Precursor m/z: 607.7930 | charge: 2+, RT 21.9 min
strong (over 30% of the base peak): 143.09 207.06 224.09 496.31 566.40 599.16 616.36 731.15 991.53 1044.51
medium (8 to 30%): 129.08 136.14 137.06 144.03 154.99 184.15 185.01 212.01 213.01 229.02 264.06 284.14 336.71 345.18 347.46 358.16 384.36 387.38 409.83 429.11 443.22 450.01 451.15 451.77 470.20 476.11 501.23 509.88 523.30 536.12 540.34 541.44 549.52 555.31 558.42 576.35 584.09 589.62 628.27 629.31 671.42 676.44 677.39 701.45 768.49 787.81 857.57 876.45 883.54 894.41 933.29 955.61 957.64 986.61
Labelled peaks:
- imm(Y), 136.14
- b2-NH3, 207.06
- b2, 224.09
- y2-H2O, 264.06
- y8²⁺, 496.31
- y5, 616.36
- y6, 731.15
- b7, 876.45
- y7, 894.41
- b8, 933.29
- y8, 991.53
Candidate peptides:
  GR[Label:13C(6)15N(4)]PYDYNGPR[Label:13C(6)15N(4)]: confident
Elemental formula: C40[13C]12H75N9[15N]8O16
Calculated monoisotopic mass: 1213.5743 Da
Precursor mass error: -2.4 ppm
Explained intensity: 31%
Backbone bonds with an ion: 6 of 9
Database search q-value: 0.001
From protein: Protein disulfide-isomerase A4 (PDIA4, P13667)
Residues: 261-270
Taxon: Homo sapiens

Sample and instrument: Species: Homo sapiens. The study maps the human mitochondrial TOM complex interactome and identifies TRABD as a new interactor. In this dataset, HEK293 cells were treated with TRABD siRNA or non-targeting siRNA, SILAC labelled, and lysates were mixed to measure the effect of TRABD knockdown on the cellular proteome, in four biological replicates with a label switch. The sample: strain: HEK293 Flp-In T-REx; material: whole cell lysate; medium: SILAC DMEM high glucose with 10% dialyzed FBS; time: 72 h after siRNA transfection; silac mix: TRABD siRNA versus non-targeting siRNA. enzyme=trypsin. Setup: Orbitrap Ascend, HCD. Fragment masses are of low resolution, good to about 0.5 m/z.